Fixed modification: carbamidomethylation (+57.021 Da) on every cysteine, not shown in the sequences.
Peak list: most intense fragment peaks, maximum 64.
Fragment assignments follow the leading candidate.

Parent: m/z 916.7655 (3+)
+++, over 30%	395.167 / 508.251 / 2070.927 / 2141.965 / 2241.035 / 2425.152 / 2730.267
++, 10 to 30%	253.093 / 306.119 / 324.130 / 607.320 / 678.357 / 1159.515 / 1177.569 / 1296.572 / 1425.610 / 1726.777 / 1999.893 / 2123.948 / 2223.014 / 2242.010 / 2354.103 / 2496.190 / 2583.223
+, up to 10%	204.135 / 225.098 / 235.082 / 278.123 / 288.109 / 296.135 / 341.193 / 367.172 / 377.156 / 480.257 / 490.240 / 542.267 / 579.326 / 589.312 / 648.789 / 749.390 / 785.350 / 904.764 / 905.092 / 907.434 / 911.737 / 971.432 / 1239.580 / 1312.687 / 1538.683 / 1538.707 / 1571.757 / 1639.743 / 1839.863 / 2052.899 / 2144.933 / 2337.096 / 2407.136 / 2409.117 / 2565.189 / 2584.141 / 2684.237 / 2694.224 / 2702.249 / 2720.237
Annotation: y_2 at 204.135; y_3 at 341.193; y_5 at 542.267; y_7 at 785.350; y_8 at 971.432; y_10 at 1159.515; y_11 at 1296.572; y_11²⁺ at 648.789; y_12 at 1425.610; y_13 at 1538.707; y_14 at 1639.743; y_15 at 1726.777; y_16 at 1839.863; y_17 at 1999.893; y_18 at 2070.927; y_19 at 2141.965; y_20 at 2241.035; y_21 at 2354.103; y_21²⁺ at 1177.569; y_22 at 2425.152; y_23 at 2496.190; y_24 at 2583.223; b_2 at 253.093; b_3 at 324.130; b_4 at 395.167; b_5 at 508.251; b_6 at 607.320; b_7 at 678.357; b_8 at 749.390; y_19-H2O at 2123.948; y_20-H2O at 2223.014; y_21-NH3 at 2337.096; y_22-H2O at 2407.136; b_2-H2O at 235.082; b_3-H2O at 306.119; b_4-H2O at 377.156; b_5-H2O at 490.240; b_6-H2O at 589.312; b_15-H2O at 1571.757; b_24-H2O at 2584.141; a_2 at 225.098; a_3 at 296.135; a_4 at 367.172; a_5 at 480.257; a_6 at 579.326
Rank 1: [Formyl]-HSAALVAACISTIEHSTWNESNHGK
Probability correct: 80%
Competing matches: HS[Formyl]AALVAACISTIEHSTWNESNHGK [10%]

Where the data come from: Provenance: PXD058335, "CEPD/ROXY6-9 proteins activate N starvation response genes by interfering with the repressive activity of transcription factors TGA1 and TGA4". Sample origin: Arabidopsis thaliana. Experimental condition: strain: Col-0; material: root; treatment: biotin 150 µM, 1 h; extract: streptavidin pull-down of biotinylated proteins. Protease used: trypsin. Instrument = Q Exactive HF. The peak lists were processed by MaxQuant, which moves fragments of known charge to their 1+ m/z.